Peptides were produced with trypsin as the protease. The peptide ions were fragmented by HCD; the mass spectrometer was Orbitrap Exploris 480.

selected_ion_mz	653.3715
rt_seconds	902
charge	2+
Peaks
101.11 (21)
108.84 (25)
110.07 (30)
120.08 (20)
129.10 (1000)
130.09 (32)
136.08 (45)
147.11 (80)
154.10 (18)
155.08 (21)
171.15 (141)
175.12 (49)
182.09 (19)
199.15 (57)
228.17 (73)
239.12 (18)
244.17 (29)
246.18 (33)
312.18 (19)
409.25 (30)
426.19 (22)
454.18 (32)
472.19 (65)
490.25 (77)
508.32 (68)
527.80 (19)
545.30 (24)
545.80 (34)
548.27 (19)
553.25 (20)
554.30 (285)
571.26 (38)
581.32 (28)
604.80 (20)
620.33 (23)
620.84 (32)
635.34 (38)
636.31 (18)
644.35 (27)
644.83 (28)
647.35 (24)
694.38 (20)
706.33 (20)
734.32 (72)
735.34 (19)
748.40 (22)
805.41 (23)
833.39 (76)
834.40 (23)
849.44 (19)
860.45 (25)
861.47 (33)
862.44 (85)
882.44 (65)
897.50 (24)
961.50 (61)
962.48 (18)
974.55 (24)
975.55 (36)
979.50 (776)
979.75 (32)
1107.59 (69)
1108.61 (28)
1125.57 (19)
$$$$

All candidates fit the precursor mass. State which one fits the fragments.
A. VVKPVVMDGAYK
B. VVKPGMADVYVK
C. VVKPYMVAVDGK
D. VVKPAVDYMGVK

(B)
b and y ions matched to peaks: 7 for A, 12 for B, 7 for C and 8 for D.

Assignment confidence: high
Ions assigned: [(147.11, "y1+"), (246.18, "y2+"), (409.25, "y3+"), (508.32, "y4+"), (694.38, "y6+"), (882.44, "y8+"), (979.50, "y9+"), (490.25, "y9++"), (1107.59, "y10+"), (554.30, "y10++"), (199.15, "b2+"), (897.50, "b9+"), (129.10, "y1-H2O+"), (130.09, "y1-NH3+"), (228.17, "y2-H2O+"), (961.50, "y9-H2O+"), (962.48, "y9-NH3+"), (545.30, "y10-H2O++"), (171.15, "a2+"), (644.35, "p-H2O++"), (155.08, "int(PG)"), (472.19, "int(PGMAD)"), (571.26, "int(PGMADV)"), (101.11, "imm. K"), (136.08, "imm. Y")]